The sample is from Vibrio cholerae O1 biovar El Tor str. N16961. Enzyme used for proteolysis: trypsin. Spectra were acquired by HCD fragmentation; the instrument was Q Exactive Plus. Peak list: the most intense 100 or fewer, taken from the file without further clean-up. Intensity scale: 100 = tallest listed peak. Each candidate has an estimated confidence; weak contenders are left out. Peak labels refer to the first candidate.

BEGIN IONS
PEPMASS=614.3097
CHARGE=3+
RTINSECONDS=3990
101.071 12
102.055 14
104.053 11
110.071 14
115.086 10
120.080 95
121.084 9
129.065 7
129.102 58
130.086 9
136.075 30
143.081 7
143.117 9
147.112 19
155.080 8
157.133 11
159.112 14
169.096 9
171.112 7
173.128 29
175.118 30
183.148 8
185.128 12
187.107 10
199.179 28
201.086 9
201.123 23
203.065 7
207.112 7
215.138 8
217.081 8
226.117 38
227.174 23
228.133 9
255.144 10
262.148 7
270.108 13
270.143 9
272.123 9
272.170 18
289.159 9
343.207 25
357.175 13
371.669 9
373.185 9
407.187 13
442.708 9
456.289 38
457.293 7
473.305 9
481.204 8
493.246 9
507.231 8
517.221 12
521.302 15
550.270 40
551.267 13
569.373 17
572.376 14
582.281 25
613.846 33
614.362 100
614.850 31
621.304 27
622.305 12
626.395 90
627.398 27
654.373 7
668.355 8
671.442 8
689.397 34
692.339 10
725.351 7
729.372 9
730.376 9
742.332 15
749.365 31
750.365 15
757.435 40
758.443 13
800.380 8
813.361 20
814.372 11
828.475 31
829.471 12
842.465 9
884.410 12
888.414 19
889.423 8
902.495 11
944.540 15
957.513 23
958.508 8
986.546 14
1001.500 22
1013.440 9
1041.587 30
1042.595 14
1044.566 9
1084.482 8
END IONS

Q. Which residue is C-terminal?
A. R (arginine).

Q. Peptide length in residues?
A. Residue count: 18.

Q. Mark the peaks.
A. 101.071 immonium Q; 102.055 immonium E; 104.053 immonium M; 175.118 y1+; 203.065 b2+; 255.144 y2-NH3+; 272.123 internal-AAE; 272.170 y2+; 343.207 y3+; 371.669 b7++; 373.185 internal-AMGL; 407.187 b8++; 442.708 b9++; 456.289 y4+; 457.293 y4+ M+1; 507.231 b10++; 517.221 b5+; 569.373 y5+; 626.395 y6+; 627.398 y6+ M+1; 742.332 b7+; 757.435 y7+; 758.443 y7+ M+1; 813.361 b8+; 814.372 b8+ M+1; 828.475 y8+; 884.410 b9+; 957.513 y9+; 958.508 y9+ M+1; 1013.440 b10+; 1084.482 b11+

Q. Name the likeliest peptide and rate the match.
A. DSDKAPQAAEAMGLIAPR, confident

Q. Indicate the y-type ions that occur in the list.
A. y1, y2, y3, y4, y5, y6, y7, y8 and y9.

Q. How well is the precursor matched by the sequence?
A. Compared with the calculated m/z (614.3122), the error amounts to -4.1 ppm.